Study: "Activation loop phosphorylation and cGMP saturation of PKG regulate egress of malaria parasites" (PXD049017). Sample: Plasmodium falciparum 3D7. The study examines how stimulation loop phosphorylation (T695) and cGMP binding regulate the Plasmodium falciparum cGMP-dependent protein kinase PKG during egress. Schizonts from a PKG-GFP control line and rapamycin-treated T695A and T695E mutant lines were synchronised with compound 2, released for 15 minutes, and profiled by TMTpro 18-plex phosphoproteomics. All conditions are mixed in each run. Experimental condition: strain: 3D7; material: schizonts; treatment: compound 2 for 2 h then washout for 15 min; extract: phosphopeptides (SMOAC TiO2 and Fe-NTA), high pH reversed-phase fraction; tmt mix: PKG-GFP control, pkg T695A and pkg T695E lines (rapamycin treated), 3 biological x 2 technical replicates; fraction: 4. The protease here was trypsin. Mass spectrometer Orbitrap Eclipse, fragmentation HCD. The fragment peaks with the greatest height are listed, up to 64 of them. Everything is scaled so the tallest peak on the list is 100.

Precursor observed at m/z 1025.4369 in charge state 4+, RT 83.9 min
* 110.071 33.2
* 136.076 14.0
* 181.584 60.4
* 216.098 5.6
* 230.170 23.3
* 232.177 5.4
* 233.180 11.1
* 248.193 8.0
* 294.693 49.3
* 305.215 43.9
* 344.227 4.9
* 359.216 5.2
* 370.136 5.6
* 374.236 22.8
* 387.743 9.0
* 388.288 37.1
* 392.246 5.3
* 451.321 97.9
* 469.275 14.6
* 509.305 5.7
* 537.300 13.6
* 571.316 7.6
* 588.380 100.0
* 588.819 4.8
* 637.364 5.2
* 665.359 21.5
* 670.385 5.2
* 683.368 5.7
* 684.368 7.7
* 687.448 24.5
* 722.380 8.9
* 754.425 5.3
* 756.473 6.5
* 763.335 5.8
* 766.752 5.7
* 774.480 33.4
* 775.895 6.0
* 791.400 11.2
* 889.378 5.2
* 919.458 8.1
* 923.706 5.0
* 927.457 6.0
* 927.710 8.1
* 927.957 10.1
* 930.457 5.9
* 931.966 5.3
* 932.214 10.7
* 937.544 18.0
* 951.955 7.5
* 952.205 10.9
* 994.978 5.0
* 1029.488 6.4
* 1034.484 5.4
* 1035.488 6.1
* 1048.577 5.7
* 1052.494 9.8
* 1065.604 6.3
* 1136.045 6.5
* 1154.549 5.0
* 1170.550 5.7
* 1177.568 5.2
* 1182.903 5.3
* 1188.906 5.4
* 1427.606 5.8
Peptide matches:
#1 (tmtpro)-S(ph)YQGS(ph)QDY(ph)DDK(tmtpro)ESVNS(ph)SSQQYSVHK(tmtpro) (confidence 95%)
Monoisotopic mass: 4097.7193 Da
Intensity explained: 58%
Cleavages seen: 8 of 24
Protein match: Glideosome-associated protein 40, putative (PF3D7_0515700, Q8I3V1)
Residues: 378-402
Observed mass: 4097.718 Da
Order not fixed by the main ion series: S1-Q3, G4-S16, S17-Q19
Ions assigned:
* 110.071 33.2 <imm. H>
* 136.076 14.0 <imm. Y>
* 181.584 60.4 <unknown>
* 216.098 5.6 <int(SQ)>
* 230.170 23.3 <unknown>
* 232.177 5.4 <unknown>
* 233.180 11.1 <unknown>
* 248.193 8.0 <unknown>
* 294.693 49.3 <y2(2+)>
* 305.215 43.9 <intact tag>
* 344.227 4.9 <y3(2+)>
* 359.216 5.2 <unknown>
* 370.136 5.6 <unknown>
* 374.236 22.8 <unknown>
* 387.743 9.0 <y4(2+)>
* 388.288 37.1 <unknown>
* 392.246 5.3 <unknown>
* 451.321 97.9 <y1>
* 469.275 14.6 <y5(2+)>
* 509.305 5.7 <unknown>
* 537.300 13.6 <b2-H3PO4>
* 571.316 7.6 <unknown>
* 588.380 100.0 <y2>
* 588.819 4.8 <y7-NH3(2+)>
* 637.364 5.2 <unknown>
* 665.359 21.5 <b3-H3PO4>
* 670.385 5.2 <unknown>
* 683.368 5.7 <unknown>
* 684.368 7.7 <y9(2+)>
* 687.448 24.5 <y3>
* 722.380 8.9 <b4-H3PO4>
* 754.425 5.3 <unknown>
* 756.473 6.5 <y4-H2O>
* 763.335 5.8 <b3>
* 766.752 5.7 <unknown>
* 774.480 33.4 <y4>
* 775.895 6.0 <y11-H3PO4(2+)>
* 791.400 11.2 <unknown>
* 889.378 5.2 <b5-H3PO4>
* 919.458 8.1 <unknown>
* 923.706 5.0 <unknown>
* 927.457 6.0 <unknown>
* 927.710 8.1 <unknown>
* 927.957 10.1 <unknown>
* 930.457 5.9 <unknown>
* 931.966 5.3 <unknown>
* 932.214 10.7 <unknown>
* 937.544 18.0 <y5>
* 951.955 7.5 <unknown>
* 952.205 10.9 <unknown>
* 994.978 5.0 <unknown>
* 1029.488 6.4 <unknown>
* 1034.484 5.4 <unknown>
* 1035.488 6.1 <unknown>
* 1048.577 5.7 <y6-NH3>
* 1052.494 9.8 <unknown>
* 1065.604 6.3 <y6>
* 1136.045 6.5 <unknown>
* 1154.549 5.0 <unknown>
* 1170.550 5.7 <unknown>
* 1177.568 5.2 <unknown>
* 1182.903 5.3 <unknown>
* 1188.906 5.4 <unknown>
* 1427.606 5.8 <unknown>